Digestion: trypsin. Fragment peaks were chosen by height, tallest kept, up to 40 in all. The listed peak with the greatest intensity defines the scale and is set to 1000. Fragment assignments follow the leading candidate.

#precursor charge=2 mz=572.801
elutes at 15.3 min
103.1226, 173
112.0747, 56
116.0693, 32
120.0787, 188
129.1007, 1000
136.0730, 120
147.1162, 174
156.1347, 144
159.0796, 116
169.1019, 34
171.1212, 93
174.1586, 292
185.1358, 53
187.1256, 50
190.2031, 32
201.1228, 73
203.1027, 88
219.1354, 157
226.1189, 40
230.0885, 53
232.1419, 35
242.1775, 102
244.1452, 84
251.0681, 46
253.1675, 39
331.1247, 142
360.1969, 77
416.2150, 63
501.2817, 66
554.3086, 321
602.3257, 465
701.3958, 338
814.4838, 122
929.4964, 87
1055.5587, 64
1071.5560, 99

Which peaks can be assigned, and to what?
159.0796 = b2+; 232.1419 = y2+; 331.1247 = b4+; 360.1969 = y3+; 602.3257 = y5+; 701.3958 = y6+; 814.4838 = y7+; 929.4964 = y8+

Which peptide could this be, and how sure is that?
TGGDLVLEQGR (99%)